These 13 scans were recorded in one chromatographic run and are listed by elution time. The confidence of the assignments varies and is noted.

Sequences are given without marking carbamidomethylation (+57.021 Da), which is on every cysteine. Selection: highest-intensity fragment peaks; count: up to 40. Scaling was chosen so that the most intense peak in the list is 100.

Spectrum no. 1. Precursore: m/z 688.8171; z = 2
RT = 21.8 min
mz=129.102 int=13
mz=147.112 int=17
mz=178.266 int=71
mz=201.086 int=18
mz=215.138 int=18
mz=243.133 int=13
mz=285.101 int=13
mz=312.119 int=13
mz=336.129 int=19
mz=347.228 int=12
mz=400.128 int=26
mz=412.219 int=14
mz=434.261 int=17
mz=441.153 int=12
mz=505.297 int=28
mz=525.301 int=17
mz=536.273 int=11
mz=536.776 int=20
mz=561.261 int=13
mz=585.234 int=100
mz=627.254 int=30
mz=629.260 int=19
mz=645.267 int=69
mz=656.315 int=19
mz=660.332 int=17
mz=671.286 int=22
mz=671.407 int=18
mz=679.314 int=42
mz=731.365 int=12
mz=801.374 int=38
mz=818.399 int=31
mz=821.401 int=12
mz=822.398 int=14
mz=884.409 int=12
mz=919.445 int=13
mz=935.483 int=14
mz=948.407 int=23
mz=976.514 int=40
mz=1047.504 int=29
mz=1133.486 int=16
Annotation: 561.26 [y4], 660.33 [y5 +V], 731.37 [y6 +A], 818.40 [y7 +S], 919.45 [y8 +T], 1047.50 [y10 +AG], 201.09 [b2 +EA], 801.37 [y7-NH3], 312.12 [b3-H2O]
What it could be:
* EAEAGTSAVQEER - 99%
Formula: C54H89N17O25
Calculated mass: 1375.6216 Da
Bond coverage: 7 of 12
Protein match: PHD finger protein 24 (PHF24, A0A096P197)
Precursor neutral mass: 1375.620 Da
Residues whose order the peaks leave open: E1-A2, A4-G5, Q10-R13

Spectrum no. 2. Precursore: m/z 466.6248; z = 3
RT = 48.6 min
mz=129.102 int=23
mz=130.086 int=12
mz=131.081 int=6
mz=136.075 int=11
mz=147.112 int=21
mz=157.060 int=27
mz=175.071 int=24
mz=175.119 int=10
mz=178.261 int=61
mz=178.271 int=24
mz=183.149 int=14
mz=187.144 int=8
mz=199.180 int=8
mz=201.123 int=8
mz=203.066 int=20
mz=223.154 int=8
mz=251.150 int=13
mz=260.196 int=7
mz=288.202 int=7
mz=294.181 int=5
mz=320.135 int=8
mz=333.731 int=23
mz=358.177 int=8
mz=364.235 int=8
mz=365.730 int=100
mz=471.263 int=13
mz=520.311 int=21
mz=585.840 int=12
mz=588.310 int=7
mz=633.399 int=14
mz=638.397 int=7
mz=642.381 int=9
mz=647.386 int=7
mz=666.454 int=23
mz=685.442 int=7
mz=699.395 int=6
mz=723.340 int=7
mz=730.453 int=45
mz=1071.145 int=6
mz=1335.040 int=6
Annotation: 147.11 [y1 +K], 260.20 [y2 +L], 638.40 [y6], 251.15 [b2 +HL], 364.24 [b3 +L], 647.39 [b6 +PSV], 129.10 [y1-H2O], 130.09 [y1-NH3], 223.15 [a2]
What it could be:
* HLLPSVIHAAVLK - 99%
Formula: C66H112N18O15
Calculated mass: 1396.8555 Da
Bond coverage: 6 of 12
Protein match: Rab3 GTPase-activating protein catalytic subunit (RAB3GAP1, A0A2I3LSE5)
Precursor neutral mass: 1396.853 Da
Residues whose order the peaks leave open: H1-L2, P4-V6, H8-V11

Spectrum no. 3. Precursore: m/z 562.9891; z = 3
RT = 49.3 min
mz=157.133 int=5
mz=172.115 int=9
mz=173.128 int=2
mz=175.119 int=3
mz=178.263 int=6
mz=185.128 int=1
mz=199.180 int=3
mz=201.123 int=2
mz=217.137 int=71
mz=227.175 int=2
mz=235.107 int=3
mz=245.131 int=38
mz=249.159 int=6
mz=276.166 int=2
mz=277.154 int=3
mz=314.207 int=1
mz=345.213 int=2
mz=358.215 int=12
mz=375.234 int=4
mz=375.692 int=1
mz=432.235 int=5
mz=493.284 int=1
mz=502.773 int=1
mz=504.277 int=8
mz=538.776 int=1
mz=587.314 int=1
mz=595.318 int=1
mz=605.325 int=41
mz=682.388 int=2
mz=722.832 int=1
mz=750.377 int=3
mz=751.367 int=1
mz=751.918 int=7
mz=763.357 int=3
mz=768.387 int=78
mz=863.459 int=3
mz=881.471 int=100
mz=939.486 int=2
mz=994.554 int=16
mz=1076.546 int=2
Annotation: 345.21 [y3 +PTK], 682.39 [y6 +ISH], 939.49 [y9 +AAD], 1076.55 [y10 +H], 538.78 [y10++], 595.32 [y11++ +L], 751.92 [y14++ +SLL], 185.13 [b2 +AL], 157.13 [a2]
What it could be:
* ALSLLLHAADISHPTK - 90%
Formula: C76H127N21O22
Calculated mass: 1685.9465 Da
Bond coverage: 6 of 15
Protein match: Phosphodiesterase (PDE1B, A0A096NAN6)
Precursor neutral mass: 1685.945 Da
Residues whose order the peaks leave open: A1-L2, S3-L5, A8-D10, I11-H13, P14-K16
Further peaks fit a co-eluting peptide: MLLYTEVTR (2+, m/z 563.30): 175.12 [y1], 245.13 [b2], 276.17 [y2], 358.22 [b3], 375.23 [y3], 504.28 [y4], 605.33 [y5], 751.37 [b6], 768.39 [y6], 881.47 [y7], 994.55 [y8]

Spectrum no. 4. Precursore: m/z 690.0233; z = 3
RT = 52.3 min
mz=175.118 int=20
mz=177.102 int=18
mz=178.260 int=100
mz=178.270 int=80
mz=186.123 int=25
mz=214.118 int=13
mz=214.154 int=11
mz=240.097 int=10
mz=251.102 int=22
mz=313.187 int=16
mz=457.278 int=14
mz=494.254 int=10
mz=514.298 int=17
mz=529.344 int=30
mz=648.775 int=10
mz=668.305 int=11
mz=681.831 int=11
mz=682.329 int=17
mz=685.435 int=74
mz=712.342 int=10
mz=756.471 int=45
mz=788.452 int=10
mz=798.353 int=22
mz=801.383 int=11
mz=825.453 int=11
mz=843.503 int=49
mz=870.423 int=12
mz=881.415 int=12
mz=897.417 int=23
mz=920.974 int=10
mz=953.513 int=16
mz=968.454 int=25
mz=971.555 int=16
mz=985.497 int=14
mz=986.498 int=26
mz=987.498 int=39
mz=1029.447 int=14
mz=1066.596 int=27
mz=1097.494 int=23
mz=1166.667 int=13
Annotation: 175.12 [y1 +R], 529.34 [y4 +LQL], 685.44 [y6 +GV], 756.47 [y7 +A], 843.50 [y8 +S], 971.56 [y9 +Q], 798.35 [b8], 897.42 [b9 +V], 968.45 [b10 +A], 1097.49 [b11 +E], 177.10 [a2]
What it could be:
* GFGVDHGQVAEQSAGVLQLR - 90%
Formula: C89H142N28O29
Calculated mass: 2067.0498 Da
Bond coverage: 9 of 19
Protein match: Malonyl-CoA decarboxylase, mitochondrial (MLYCD, A0A096NF03)
Precursor neutral mass: 2067.048 Da
Residues whose order the peaks leave open: G1-Q8, G15-V16, L17-L19
Further peaks fit a co-eluting peptide: NVVLQTLEGHLR (2+, m/z 689.89): 214.12 [b2], 313.19 [b3], 825.45 [y7], 953.51 [y8], 1066.60 [y9]

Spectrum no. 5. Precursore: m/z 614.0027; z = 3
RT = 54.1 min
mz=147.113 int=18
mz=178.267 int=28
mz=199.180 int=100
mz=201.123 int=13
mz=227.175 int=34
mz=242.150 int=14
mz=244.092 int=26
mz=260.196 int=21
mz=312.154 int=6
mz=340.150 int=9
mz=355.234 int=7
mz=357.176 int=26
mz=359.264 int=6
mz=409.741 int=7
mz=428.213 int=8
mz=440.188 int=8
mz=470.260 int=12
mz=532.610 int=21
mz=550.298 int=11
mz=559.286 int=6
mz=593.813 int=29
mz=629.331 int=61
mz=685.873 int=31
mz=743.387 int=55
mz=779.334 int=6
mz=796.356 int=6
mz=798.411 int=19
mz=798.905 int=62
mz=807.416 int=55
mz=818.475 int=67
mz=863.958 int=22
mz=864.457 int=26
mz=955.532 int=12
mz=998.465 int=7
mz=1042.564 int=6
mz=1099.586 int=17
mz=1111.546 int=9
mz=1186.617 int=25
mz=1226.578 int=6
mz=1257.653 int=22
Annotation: 147.11 [y1 +K], 260.20 [y2 +L], 359.26 [y3 +V], 818.48 [y7], 409.74 [y7++], 955.53 [y8 +H], 1042.56 [y9 +S], 1099.59 [y10 +G], 550.30 [y10++], 1186.62 [y11 +S], 593.81 [y11++], 1257.65 [y12 +A], 629.33 [y12++], 685.87 [y13++ +I], 743.39 [y14++ +D], 807.42 [y15++ +Q], 863.96 [y16++ +L], 227.18 [b2 +IL], 355.23 [b3 +Q], 470.26 [b4 +D], 798.41 [y15-H2O++], 798.91 [y15-NH3++], 199.18 [a2], 242.15 [int. LQ], 244.09 [int. QD], 357.18 [int. LQD], 428.21 [int. QDIA], 559.29 [int. PFSQV], 864.46 [y16++ isotope]
What it could be:
* ILQDIASGSHPFSQVLK - 99%
Formula: C83H134N22O25
Calculated mass: 1838.9890 Da
Bond coverage: 13 of 16
Protein match: NADH-ubiquinone oxidoreductase 75 kDa subunit, mitochondrial (NDUFS1, A0A2I3LY04)
Precursor neutral mass: 1838.986 Da
Residues whose order the peaks leave open: P11-Q14

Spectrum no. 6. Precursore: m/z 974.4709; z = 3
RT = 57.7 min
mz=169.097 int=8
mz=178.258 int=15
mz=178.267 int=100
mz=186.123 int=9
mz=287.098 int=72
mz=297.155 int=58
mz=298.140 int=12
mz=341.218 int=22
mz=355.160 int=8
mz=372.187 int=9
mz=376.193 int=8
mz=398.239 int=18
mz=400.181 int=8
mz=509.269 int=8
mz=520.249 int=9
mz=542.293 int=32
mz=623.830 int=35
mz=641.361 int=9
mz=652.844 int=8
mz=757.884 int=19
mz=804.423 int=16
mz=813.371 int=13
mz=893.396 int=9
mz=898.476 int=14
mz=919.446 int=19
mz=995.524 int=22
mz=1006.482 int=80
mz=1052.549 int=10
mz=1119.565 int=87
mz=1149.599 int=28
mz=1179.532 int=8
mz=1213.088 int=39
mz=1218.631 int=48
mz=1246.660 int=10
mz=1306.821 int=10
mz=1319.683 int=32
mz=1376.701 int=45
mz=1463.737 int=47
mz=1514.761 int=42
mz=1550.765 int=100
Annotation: 376.19 [y3 +SNR], 898.48 [y8], 995.52 [y9 +P], 1052.55 [y10 +G], 1149.60 [y11 +P], 1246.66 [y12 +P], 623.83 [y12++], 1514.76 [y16], 757.88 [y16++], 1213.09 [y26++], 298.14 [b3 +[+42.0106]-SAP], 297.16 [int. PAQ], 355.16 [int. PAEG]
What it could be:
* [+42.0106]-SAPAQPPAEGTEGTAPGGGPPGPPPNLTSNR - 90%
Formula: C124H193N37O45
Calculated mass: 2920.3951 Da
Bond coverage: 9 of 30
Protein match: Vesicle associated membrane protein 1 (VAMP1, A0A8I5NQ28)
Precursor neutral mass: 2920.391 Da
Residues whose order the peaks leave open: S1-P3, A4-Q5, P6-A15, P16-G19, P24-T28, S29-R31

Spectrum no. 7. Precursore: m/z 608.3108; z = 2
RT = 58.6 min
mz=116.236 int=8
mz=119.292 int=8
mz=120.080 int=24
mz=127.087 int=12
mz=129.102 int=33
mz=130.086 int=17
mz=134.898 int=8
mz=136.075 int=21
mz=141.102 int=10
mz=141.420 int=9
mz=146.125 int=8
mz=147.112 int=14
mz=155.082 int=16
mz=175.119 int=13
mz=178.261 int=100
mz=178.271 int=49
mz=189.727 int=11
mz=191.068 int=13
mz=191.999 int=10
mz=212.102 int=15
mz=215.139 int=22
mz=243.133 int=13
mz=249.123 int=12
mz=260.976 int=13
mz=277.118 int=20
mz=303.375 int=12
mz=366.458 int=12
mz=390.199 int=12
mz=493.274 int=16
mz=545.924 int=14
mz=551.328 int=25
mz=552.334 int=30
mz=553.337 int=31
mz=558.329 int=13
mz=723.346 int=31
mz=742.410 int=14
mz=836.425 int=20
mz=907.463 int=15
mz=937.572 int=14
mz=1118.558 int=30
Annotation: none
What it could be: not identified
Precursor neutral mass: 1214.607 Da

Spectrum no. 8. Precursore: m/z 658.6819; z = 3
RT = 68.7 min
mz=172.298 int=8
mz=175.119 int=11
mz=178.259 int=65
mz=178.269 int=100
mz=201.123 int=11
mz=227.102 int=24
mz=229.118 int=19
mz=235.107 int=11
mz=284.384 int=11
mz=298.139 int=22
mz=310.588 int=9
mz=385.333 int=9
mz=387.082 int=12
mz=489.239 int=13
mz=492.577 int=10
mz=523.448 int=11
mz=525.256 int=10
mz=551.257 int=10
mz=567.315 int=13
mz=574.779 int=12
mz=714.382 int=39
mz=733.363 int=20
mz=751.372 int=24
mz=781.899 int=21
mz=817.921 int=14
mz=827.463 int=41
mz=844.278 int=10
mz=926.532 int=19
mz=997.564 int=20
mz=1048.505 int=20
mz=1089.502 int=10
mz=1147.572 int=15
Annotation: 567.32 [y5], 714.38 [y6 +F], 827.46 [y7 +L], 926.53 [y8 +V], 997.56 [y9 +A], 551.26 [b5], 751.37 [b7 +LS], 489.24 [b9++ +PE], 1048.51 [b10 +A], 1147.57 [b11 +V], 733.36 [b7-H2O], 298.14 [int. PEA]
What it could be:
* LHNGELSPEAVLFTYVGK - 90%
Formula: C91H140N22O27
Calculated mass: 1973.0258 Da
Bond coverage: 7 of 17
Protein match: Fatty-acid amide hydrolase 1 (FAAH, A0A2I3MQV6)
Precursor neutral mass: 1973.024 Da
Residues whose order the peaks leave open: L1-E5, L6-S7, P8-E9, T14-K18

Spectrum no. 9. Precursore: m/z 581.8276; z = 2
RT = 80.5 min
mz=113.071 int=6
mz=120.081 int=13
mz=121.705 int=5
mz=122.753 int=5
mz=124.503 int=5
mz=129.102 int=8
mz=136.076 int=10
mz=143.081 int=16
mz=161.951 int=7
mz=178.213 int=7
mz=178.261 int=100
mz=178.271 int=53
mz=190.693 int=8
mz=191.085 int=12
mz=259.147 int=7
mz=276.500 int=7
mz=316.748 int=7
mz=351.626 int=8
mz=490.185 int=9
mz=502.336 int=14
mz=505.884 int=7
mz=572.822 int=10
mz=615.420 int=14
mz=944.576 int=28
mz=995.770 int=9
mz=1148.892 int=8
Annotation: 502.34 [y4], 615.42 [y5 +L], 944.58 [y8 +TDI], 191.09 [a2], 572.82 [precursor-H2O++]
What it could be:
* SMTDILTLLR - 90%
Formula: C50H91N13O16S
Calculated mass: 1161.6427 Da
Bond coverage: 3 of 9
Protein match: KIAA1217 (KIAA1217, A0A2I3MMC1)
Precursor neutral mass: 1161.641 Da
Residues whose order the peaks leave open: S1-M2, T3-I5, T7-R10

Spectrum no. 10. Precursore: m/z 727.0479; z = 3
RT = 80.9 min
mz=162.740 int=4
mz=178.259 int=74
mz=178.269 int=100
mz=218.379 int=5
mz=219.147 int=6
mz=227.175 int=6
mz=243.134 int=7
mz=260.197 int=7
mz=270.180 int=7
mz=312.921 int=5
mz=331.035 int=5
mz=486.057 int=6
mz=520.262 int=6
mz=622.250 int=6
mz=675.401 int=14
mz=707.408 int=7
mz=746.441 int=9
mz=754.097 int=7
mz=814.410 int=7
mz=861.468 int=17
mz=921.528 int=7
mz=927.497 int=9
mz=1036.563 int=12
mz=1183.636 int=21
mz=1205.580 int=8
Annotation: 260.20 [y2 +LK], 675.40 [y6], 746.44 [y7 +A], 861.47 [y8 +D], 227.18 [b2 +IL], 814.41 [b7], 927.50 [b8 +L], 1205.58 [b10 +YD]
What it could be:
* ILQLCGELYDLDASSLQLK - 90%
Formula: C96H159N23O32S
Calculated mass: 2178.1242 Da
Bond coverage: 8 of 18
Protein match: Phosphodiesterase (PDE2A, A0A2I3MVC2)
Precursor neutral mass: 2178.122 Da
Residues whose order the peaks leave open: Q3-E7, Y9-D10, S14-Q17, L18-K19

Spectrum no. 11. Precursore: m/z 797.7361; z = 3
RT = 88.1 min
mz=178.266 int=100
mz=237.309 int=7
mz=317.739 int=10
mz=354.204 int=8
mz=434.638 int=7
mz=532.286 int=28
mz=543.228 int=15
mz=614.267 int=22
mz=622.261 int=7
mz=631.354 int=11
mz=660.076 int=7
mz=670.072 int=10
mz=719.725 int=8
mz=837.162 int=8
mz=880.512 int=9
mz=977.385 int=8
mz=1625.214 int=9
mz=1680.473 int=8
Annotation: none
What it could be: no reliable match
Precursor neutral mass: 2390.186 Da

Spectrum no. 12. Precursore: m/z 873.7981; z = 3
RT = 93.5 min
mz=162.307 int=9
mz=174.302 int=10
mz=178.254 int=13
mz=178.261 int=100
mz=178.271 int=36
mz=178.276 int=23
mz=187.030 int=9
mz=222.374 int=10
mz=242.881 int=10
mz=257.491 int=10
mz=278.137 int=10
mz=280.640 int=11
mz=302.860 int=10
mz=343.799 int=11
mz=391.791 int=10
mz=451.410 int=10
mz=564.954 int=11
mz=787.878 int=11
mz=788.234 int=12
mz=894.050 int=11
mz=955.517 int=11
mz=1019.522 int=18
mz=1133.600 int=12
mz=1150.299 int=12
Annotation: none
What it could be: unknown
Precursor neutral mass: 2618.372 Da

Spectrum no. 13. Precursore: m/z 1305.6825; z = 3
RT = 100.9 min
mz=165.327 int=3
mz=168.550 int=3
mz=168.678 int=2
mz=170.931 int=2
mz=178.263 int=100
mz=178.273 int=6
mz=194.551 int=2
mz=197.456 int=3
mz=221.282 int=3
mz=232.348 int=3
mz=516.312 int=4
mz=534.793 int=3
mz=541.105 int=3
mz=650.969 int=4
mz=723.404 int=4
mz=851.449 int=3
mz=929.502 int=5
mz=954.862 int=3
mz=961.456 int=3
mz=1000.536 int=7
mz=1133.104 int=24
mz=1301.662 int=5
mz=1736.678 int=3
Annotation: 516.31 [y5], 929.50 [y9], 1000.54 [y10 +A], 1133.10 [y22++], 961.46 [b9], 1301.66 [b13]
What it could be:
* FLEEVGSQALVAGSYVPPSTVLQQIDSVANADIINAAK - 60%
Precursor neutral mass: 3914.026 Da

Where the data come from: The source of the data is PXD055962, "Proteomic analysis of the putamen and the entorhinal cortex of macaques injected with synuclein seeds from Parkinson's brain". The sample: organism: Papio (baboon). Protein cleavage by trypsin. MS instrument: Orbitrap Fusion Lumos | fragmentation: HCD.